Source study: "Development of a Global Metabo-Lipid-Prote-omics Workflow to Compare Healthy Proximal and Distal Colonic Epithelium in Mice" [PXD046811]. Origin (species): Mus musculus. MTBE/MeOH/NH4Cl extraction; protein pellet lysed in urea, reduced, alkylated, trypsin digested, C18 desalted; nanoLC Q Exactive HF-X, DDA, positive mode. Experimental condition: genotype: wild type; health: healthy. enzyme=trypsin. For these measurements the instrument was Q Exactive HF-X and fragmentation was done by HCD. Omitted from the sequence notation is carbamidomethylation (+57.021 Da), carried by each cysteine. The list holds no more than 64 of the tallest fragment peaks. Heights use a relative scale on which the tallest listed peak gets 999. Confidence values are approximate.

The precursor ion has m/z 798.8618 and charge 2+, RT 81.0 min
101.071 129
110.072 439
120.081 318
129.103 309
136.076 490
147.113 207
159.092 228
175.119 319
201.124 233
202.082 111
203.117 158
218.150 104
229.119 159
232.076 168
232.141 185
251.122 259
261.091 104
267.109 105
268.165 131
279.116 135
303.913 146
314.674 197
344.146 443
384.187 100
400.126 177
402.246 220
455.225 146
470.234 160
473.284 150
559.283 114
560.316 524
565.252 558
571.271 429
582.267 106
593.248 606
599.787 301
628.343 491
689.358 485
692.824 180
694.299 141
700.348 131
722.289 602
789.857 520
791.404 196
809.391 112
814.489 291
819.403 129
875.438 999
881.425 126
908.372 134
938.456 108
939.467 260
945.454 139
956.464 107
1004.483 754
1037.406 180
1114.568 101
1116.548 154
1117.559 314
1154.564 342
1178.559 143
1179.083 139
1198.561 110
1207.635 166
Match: [Gln->pyro-Glu]-QTWGHEWESAGLGR [confident]
Modified residues: cyclisation to pyroglutamate on the N-terminus
Theoretical neutral mass: 1595.7117 Da
Backbone bonds with an ion: 11 of 13
Source protein: UDP-GlcNAc:betaGal beta-1,3-N-acetylglucosaminyltransferase 7 (B3gnt7, Q8K0J2)
Location: 151-164
Observed mass: 1595.709 Da
Order not fixed by the main ion series: Q1-T2, G11-L12
Peak assignments: 175.12 y1; 232.14 y2; 402.25 y4; 473.28 y5; 560.32 y6; 689.36 y7; 875.44 y8; 1004.48 y9; 571.27 y10++; 1198.56 y11; 599.79 y11++; 692.82 y12++; 593.25 b5; 722.29 b6; 908.37 b7; 1037.41 b8; 565.25 a5; 694.30 a6; 789.86 parent-H2O++; 267.11 int. HE; 101.07 Imm-Q; 110.07 Imm-H; 159.09 Imm-W